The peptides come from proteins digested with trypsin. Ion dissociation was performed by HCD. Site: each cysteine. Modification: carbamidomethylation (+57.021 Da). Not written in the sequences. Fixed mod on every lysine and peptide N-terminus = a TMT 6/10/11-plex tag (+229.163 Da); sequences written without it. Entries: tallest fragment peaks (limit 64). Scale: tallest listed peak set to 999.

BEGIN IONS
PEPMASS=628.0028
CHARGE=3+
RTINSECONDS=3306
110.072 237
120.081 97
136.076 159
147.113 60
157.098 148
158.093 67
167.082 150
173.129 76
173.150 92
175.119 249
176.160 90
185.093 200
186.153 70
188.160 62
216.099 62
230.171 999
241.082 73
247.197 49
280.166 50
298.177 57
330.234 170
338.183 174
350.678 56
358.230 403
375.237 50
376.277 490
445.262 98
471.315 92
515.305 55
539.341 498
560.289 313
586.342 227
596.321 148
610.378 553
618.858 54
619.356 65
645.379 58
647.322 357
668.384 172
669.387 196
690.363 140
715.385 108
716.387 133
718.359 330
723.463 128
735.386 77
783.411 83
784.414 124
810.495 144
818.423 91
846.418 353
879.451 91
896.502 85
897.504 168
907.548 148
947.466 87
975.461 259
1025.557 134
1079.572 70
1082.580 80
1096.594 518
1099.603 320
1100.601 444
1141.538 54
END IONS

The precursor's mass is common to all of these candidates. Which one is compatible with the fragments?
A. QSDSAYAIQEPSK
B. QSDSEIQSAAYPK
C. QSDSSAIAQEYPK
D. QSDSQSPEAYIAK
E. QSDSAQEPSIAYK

Choose E, QSDSAQEPSIAYK.

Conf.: 0.99
Assignments: 376.277 is y1+ | 539.341 is y2+ | 610.378 is y3+ | 723.463 is y4+ | 810.495 is y5+ | 907.548 is y6+ | 358.230 is b1+ | 445.262 is b2+ | 560.289 is b3+ | 647.322 is b4+ | 718.359 is b5+ | 846.418 is b6+ | 975.461 is b7+ | 1141.538 is b9-H2O+ | 330.234 is a1+ | 690.363 is a5+ | 818.423 is a6+ | 947.466 is a7+ | 280.166 is int PSI-H2O | 298.177 is int PSI | 136.076 is imm(Y) | 230.171 is cleaved tag